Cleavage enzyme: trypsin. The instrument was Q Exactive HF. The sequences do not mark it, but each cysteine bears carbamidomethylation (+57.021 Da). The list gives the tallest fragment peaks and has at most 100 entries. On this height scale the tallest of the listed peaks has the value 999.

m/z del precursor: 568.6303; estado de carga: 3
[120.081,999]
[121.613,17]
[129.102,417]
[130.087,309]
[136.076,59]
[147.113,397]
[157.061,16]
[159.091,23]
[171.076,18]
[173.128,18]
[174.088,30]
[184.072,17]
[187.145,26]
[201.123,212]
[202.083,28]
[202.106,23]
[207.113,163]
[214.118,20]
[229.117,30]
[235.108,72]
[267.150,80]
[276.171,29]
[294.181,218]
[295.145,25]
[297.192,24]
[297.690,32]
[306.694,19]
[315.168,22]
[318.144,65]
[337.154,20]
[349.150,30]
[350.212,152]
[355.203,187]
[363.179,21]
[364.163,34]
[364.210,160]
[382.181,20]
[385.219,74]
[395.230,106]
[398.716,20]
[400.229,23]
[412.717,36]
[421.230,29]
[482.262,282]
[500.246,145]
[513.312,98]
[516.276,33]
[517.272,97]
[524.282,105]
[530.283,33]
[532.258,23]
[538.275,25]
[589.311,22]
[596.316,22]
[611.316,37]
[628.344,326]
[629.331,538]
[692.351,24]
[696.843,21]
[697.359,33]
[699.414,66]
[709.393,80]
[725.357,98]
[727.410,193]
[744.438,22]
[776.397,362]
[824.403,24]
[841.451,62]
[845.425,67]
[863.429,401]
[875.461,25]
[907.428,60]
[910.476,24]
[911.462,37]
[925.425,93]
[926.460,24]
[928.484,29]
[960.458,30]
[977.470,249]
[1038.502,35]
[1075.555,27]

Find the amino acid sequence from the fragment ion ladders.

In neutral form, the 3+ precursor at m/z 568.6303 has a mass of 1702.869 Da.

y series from the C-terminal end, starting value H2O + H+ (19.018):
y1 147.113: +128.095 = K
y2 294.181: +147.068 = F
y3 395.230: +101.049 = T
y4 482.262: +87.032 = S
y5 629.331: +147.069 = F
y6 776.397: +147.066 = F
y7 863.429: +87.032 = S
y8 977.470: +114.041 = N
MH+ minus the last y ion: 726.41 = a gap that this step does not resolve

b ladder as read from the N-terminus, with a proton (1.007) as the base:
b2 229.117: +228.110 = a mass that would fit D + L/I, or E + V, or M + P
b3 385.219: +156.102 = R
b4 500.246: +115.027 = D
b5 628.344: +128.098 = K
b6 727.410: +99.066 = V
b7 841.451: +114.041 = N
b8 928.484: +87.033 = S
b9 1075.555: +147.071 = F

Partial sequence: <228.110>RDKVNSFFSTFK.

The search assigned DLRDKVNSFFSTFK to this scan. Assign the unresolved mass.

DL weighs 228.111, for the gap of 228.110.
Peptide mass: 1702.868 Da (calculated).

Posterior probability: 99%
Explained peaks:
147.113	y1 +K
294.181	y2 +F
395.230	y3 +T
482.262	y4 +S
629.331	y5 +F
315.168	y5^2+
776.397	y6 +F
863.429	y7 +S
977.470	y8 +N
530.283	y13^3+
229.117	b2 +DL
385.219	b3 +R
500.246	b4 +D
628.344	b5 +K
727.410	b6 +V
364.210	b6^2+
841.451	b7 +N
421.230	b7^2+
928.484	b8 +S
1075.555	b9 +F
538.275	b9^2+
129.102	y1-H2O
130.087	y1-NH3
276.171	y2-H2O
845.425	y7-H2O
611.316	b5-NH3
709.393	b6-H2O
355.203	b6-H2O^2+
412.717	b7-NH3^2+
910.476	b8-H2O
911.462	b8-NH3
696.843	b12-H2O^2+
201.123	a2
699.414	a6
174.088	int. NS-CO
184.072	int. NS-H2O
202.083	int. NS
207.113	int. SF-CO
214.118	int. VN
235.108	int. SF
267.150	int. FF-CO
295.145	int. FF
349.150	int. NSF
400.229	int. RDK
513.312	int. LRDK
120.081	immonium F